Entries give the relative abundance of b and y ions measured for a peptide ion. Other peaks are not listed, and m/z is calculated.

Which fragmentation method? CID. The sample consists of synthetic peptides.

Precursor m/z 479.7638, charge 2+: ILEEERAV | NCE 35
227.175	28	b2
302.158	2	y5++
345.224	5	y3
356.218	6	b3
366.680	5	y6++
385.706	1	b6++
421.224	100	b7++
423.222	5	y7++
474.267	7	y4
603.310	15	y5
614.303	3	b5
732.352	87	y6
770.404	3	b6
841.441	36	b7
845.436	5	y7

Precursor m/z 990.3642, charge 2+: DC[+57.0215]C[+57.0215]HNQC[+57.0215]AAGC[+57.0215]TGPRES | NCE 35
436.096	3	b3
488.246	7	y4
545.268	24	y5
573.154	10	b4
646.315	17	y6
647.269	3	y12++
687.197	18	b5
704.291	6	y13++
772.820	33	y14++
806.346	11	y7
815.256	21	b6
852.835	22	y15++
863.368	62	y8
873.322	13	b15++
932.851	100	y16++
934.405	51	y9
937.843	37	b16++
975.287	10	b7
1005.442	29	y10
1046.324	15	b8
1117.361	32	b9
1165.472	45	y11
1174.382	8	b10
1293.531	29	y12
1334.413	8	b11
1407.574	47	y13
1435.461	8	b12
1492.482	6	b13
1544.633	6	y14

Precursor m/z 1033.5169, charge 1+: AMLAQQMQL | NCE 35
387.206	6	b4
515.265	6	b5
519.260	10	y4
643.323	33	b6
647.318	14	y5
718.355	15	y6
774.364	67	b7
831.439	17	y7
902.422	100	b8
962.480	1	y8

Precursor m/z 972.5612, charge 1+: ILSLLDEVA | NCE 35
427.292	2	b4
540.376	9	b5
655.403	8	b6
659.361	2	y6
746.393	3	y7
784.445	23	b7
883.513	100	b8

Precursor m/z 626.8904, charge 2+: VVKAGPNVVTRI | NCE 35
199.144	2	b2
288.203	2	y2
327.239	10	b3
383.235	1	b8++
389.251	4	y3
398.276	22	b4
428.256	14	y8++
455.298	7	b5
488.319	8	y4
527.822	100	y10++
552.350	5	b6
561.343	18	b11++
577.356	15	y11++
587.388	5	y5
666.393	3	b7
765.462	4	b8
798.483	24	y7
855.505	72	y8
864.530	3	b9
926.542	66	y9
965.578	1	b10
1054.637	13	y10

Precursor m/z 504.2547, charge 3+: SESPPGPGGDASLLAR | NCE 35
175.119	24	y1
217.082	9	b2
236.666	5	y4++
246.156	100	y2
280.182	6	y5++
304.114	8	b3
315.700	8	y6++
359.240	70	y3
373.214	20	y7++
401.167	6	b4
401.725	5	y8++
472.324	52	y4
478.762	14	y10++
498.219	6	b5
555.799	32	y12++
559.356	82	y5
604.325	17	y13++
630.393	20	y6
647.841	15	y14++
652.294	2	b7
709.315	3	b8
712.362	3	y15++
745.420	5	y7
766.337	3	b9
802.442	3	y8
859.463	3	y9
881.364	3	b10
952.401	3	b11
1013.537	2	y11

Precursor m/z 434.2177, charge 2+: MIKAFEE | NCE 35
148.060	12	y1
245.132	26	b2
277.103	5	y2
360.691	7	b6++
368.697	6	y6++
373.227	2	b3
424.171	2	y3
444.264	2	b4
495.209	3	y4
591.332	8	b5
623.304	100	y5
720.375	34	b6
736.388	24	y6

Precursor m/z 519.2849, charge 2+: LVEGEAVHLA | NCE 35
203.139	3	y2
213.160	32	b2
340.198	20	y3
342.202	10	b3
399.224	2	b4
413.209	6	y8++
418.219	5	b8++
439.266	21	y4
462.743	8	y9++
474.761	35	b9++
510.303	69	y5
599.304	6	b6
639.346	3	y6
696.367	34	y7
698.372	13	b7
825.410	100	y8
835.431	4	b8
948.515	1	b9